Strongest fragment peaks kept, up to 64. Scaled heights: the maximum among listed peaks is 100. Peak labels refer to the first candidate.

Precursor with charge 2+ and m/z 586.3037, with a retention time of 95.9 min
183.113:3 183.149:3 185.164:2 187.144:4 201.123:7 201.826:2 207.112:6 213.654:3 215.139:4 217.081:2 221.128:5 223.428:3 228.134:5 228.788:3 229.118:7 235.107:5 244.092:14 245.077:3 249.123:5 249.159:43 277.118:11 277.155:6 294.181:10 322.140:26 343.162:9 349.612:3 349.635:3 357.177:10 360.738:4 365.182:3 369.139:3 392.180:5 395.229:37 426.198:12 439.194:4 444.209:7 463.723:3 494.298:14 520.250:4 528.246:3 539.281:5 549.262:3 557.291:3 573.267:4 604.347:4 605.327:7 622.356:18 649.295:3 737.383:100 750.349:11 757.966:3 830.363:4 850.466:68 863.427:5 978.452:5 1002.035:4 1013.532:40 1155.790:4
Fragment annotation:
y2+ +FK: 294.181
y3+ +T: 395.229
y4+ +V: 494.298
y5+ +Q: 622.356
y6+ +D: 737.383
y7+ +I: 850.466
y8+ +Y: 1013.532
b3+ +SAY: 322.140
y2-NH3+: 277.155
y5-H2O+: 604.347
y5-NH3+: 605.327
int VT-H2O: 183.113
int VT: 201.123
int AY-CO: 207.112
int TF-CO: 221.128
int QV: 228.134
int ID: 229.118
int AY: 235.107
int DQ: 244.092
int TF: 249.123
int DQV: 343.162
int IDQ: 357.177
int YID: 392.180
int DQVT: 444.209
Best match: SAYIDQVTFK (99%)
Modified residues: none; Calculated mass: 1170.5921 Da; Precursor mass error: +0.6 ppm; Explained intensity: 70%; Bond coverage: 7 of 9; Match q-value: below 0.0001; Taxon: Chlorobaculum tepidum

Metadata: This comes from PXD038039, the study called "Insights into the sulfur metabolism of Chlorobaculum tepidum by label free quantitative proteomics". Biological source: Chlorobaculum tepidum TLS. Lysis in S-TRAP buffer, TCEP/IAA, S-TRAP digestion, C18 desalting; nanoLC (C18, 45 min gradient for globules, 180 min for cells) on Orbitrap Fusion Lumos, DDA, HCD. Experimental condition: material: whole cell lysate; time: 20 hours post incubation. The sample was digested using trypsin. How were the ions fragmented? By HCD.